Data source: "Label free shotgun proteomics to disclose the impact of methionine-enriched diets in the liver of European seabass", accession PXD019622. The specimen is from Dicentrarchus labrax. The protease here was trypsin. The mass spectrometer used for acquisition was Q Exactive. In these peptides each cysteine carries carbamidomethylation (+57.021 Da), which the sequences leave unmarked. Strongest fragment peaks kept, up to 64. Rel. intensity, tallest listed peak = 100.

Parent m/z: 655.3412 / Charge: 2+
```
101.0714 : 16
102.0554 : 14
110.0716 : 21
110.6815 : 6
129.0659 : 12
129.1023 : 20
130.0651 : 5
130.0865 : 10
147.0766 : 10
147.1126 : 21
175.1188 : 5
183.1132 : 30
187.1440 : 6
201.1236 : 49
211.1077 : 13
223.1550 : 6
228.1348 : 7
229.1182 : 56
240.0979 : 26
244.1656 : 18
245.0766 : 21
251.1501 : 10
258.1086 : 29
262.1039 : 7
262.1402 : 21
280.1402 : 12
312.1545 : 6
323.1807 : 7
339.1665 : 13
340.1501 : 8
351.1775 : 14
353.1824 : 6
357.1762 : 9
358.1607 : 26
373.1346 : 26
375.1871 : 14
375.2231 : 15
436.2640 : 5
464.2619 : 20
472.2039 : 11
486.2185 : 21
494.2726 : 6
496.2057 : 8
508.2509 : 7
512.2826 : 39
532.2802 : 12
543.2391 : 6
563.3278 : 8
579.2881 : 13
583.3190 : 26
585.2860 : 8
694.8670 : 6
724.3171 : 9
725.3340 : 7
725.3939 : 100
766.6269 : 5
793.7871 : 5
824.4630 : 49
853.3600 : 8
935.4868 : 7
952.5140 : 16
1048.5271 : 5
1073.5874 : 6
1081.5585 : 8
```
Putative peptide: LDEQVAAAHLDK
Estimated confidence: very high
PTMs: none | Calculated mass: 1308.6674 Da | Backbone bonds with an ion: 9 of 11 | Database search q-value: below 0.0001 | Protein: adenosylhomocysteinase (ahcy, A0A8C4ESD6) | Residues: 398-409
Ion assignments: 147.1126 is y1 | 262.1402 is y2 | 375.2231 is y3 | 512.2826 is y4 | 583.3190 is y5 | 725.3939 is y7 | 824.4630 is y8 | 952.5140 is y9 | 1081.5585 is y10 | 229.1182 is b2 | 358.1607 is b3 | 486.2185 is b4 | 585.2860 is b5 | 129.1023 is y1-H2O | 130.0865 is y1-NH3 | 494.2726 is y4-H2O | 935.4868 is y9-NH3 | 532.2802 is y10-H2O(2+) | 211.1077 is b2-H2O | 340.1501 is b3-H2O | 201.1236 is a2 | 223.1550 is internal HL-CO | 228.1348 is internal QV | 240.0979 is internal EQ-H2O | 245.0766 is internal DE | 251.1501 is internal HL | 258.1086 is internal EQ | 280.1402 is internal AAH | 339.1665 is internal EQV-H2O | 351.1775 is internal AAAH | 357.1762 is internal EQV | 373.1346 is internal DEQ | 472.2039 is internal DEQV | 101.0714 is Imm-Q | 102.0554 is Imm-E | 110.0716 is Imm-H